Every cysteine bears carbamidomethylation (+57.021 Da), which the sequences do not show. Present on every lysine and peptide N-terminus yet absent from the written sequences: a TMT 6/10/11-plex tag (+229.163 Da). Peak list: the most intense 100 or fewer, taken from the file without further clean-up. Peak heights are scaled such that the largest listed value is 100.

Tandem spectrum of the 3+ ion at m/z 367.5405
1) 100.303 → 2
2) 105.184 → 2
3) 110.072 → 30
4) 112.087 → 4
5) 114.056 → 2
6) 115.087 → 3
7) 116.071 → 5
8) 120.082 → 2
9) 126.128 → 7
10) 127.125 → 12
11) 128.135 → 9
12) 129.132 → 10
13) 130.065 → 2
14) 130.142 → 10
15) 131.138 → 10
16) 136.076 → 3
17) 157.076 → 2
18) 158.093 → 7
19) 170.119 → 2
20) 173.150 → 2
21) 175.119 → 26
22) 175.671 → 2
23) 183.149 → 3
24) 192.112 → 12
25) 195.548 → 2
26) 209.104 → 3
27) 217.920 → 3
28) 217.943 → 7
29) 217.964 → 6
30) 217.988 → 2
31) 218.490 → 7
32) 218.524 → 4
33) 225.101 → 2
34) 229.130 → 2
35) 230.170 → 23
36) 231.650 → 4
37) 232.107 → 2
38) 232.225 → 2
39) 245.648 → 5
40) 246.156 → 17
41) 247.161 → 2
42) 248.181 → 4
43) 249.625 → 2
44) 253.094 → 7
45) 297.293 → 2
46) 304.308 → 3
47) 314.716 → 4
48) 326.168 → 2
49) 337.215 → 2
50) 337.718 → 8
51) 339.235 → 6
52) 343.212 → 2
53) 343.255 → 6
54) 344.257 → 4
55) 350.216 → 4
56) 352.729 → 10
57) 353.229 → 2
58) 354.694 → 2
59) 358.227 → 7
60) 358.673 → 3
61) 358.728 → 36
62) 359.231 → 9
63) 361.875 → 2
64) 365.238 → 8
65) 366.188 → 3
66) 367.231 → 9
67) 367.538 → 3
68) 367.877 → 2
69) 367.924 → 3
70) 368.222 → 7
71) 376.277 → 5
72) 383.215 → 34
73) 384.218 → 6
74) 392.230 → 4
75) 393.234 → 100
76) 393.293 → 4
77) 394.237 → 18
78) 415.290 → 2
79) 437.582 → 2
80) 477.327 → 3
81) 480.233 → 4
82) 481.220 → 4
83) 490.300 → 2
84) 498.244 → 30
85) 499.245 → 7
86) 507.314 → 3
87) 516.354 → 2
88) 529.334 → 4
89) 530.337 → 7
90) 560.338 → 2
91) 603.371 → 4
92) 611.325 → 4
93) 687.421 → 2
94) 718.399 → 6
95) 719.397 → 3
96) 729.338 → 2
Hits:
1. YPIDHAR [very high, 99%]
Calculated mass: 1099.5977 Da | Mass error: +1.8 ppm | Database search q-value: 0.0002 | Protein match: Ribosome quality control complex subunit NEMF (Nemf, A0A8I6A9M7) | Location: 154-160 | Observed mass: 1099.600 Da | Order not shown by the fragments: none
Annotation: b1 at 393.23; y3 at 383.22; imm H at 110.07; y4 at 498.24; y1 at 175.12; intact tag at 230.17; b1 M+1 at 394.24; y2 at 246.16; y3^2+ at 192.11; reporter ion at 127.13; reporter ion at 131.14; reporter ion at 129.13; reporter ion at 130.14; reporter ion at 128.14; a1 at 365.24; y1-NH3 at 158.09; int(DH) at 253.09; reporter ion at 126.13; y4 M+1 at 499.25; y3 M+1 at 384.22; b4 at 718.40; y5 at 611.33; b3 at 603.37; y4-NH3 at 481.22; y4-H2O at 480.23; imm R-NH3 at 112.09; imm Y at 136.08; parent^3+ at 367.54; b4 M+1 at 719.40; int(HA) at 209.10; y2-NH3 at 229.13; y6^2+ at 354.69; y2 M+1 at 247.16; y4^2+ at 249.63; int(DH-CO) at 225.10

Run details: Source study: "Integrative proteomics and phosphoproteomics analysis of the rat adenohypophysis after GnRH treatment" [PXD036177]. The origin of the sample is Rattus norvegicus. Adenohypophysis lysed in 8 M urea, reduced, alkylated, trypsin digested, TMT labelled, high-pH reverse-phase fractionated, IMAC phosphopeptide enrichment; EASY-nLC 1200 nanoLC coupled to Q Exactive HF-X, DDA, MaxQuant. Experimental condition: material: adenohypophysis; multiplexed conditions: negative control and GnRH (gonadorelin) treated. The sample was digested using trypsin. Fragment ions were generated by HCD.